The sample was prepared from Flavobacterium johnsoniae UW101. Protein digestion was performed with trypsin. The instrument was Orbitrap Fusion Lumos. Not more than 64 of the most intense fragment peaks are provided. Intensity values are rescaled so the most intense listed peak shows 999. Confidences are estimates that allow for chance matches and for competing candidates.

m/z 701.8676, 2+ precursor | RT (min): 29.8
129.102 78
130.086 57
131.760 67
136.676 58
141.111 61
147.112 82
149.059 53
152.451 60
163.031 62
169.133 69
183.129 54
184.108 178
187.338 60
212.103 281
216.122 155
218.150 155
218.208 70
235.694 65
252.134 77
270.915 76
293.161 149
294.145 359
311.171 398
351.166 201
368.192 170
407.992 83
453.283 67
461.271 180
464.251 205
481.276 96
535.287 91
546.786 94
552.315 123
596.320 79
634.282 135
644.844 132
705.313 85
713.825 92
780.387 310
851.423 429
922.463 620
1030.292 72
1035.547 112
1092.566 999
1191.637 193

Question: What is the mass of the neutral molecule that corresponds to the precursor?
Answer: 1401.721 Da; that is (m/z − 1.00728) times 2.

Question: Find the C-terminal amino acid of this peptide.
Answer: Lysine [K].

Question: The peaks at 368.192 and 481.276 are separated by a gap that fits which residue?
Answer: Gap 113.084: leucine or isoleucine (L/I), residue mass 113.084.

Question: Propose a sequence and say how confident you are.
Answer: NPVGLAAGFDKDAK 99%

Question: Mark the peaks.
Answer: 1092.566 is y11; 922.463 is y9; 851.423 is y8; 311.171 is b3; 294.145 is b3-NH3; 780.387 is y7; 212.103 is b2; 464.251 is b5-NH3; 351.166 is b4-NH3; 1191.637 is y12; 461.271 is y4; 184.108 is a2; 368.192 is b4; 218.150 is y2; 293.161 is b3-H2O; 644.844 is y13++; 552.315 is b6; 1035.547 is y10; 481.276 is b5; 546.786 is y11++; 535.287 is b6-NH3; 147.112 is y1; 596.320 is y12++; 129.102 is y1-H2O; 453.283 is a5; 130.086 is y1-NH3

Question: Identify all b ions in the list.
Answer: b2, b3, b4, b5 and b6.